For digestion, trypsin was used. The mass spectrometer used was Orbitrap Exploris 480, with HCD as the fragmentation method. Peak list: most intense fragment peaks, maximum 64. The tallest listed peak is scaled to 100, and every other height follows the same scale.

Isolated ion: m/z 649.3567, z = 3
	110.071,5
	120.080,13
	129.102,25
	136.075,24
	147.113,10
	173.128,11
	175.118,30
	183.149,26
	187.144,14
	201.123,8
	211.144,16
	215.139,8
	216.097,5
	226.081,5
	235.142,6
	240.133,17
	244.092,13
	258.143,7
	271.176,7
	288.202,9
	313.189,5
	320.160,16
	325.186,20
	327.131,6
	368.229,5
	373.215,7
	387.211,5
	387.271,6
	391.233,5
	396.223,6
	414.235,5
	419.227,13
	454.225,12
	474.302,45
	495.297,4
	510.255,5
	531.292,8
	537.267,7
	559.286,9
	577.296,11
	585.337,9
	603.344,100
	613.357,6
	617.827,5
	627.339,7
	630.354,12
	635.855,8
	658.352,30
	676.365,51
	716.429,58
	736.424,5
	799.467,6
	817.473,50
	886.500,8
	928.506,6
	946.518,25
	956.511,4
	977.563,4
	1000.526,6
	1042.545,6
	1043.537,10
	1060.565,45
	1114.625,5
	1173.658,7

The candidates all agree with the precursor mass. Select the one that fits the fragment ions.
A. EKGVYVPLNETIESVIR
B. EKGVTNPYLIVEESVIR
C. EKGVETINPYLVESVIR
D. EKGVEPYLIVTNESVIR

A (EKGVYVPLNETIESVIR). Matched b and y ions: 16 for A, 7 for B, 7 for C and 7 for D.

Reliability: confident, 99%
Peak labels: y1 (175.118), y2 (288.202), y3 (387.271), y4 (474.302), y5 (603.344), y6 (716.429), y7 (817.473), y8 (946.518), y9 (1060.565), y11++ (635.855), b2 (258.143), b4 (414.235), b5 (577.296), b6 (676.365), b7++ (387.211), b8 (886.500), y2-NH3 (271.176), y5-H2O (585.337), y7-H2O (799.467), y8-H2O (928.506), y9-H2O (1042.545), y9-NH3 (1043.537), y11-NH3++ (627.339), b2-H2O (240.133), b4-H2O (396.223), b5-H2O (559.286), b6-H2O (658.352), int. PL-CO (183.149), int. TI-CO (187.144), int. PL (211.144), int. TI (215.139), int. NE-CO (216.097), int. NE-H2O (226.081), int. NE (244.092), int. GVY (320.160), int. PLN (325.186), int. GVYV (419.227), imm(Y) (136.075)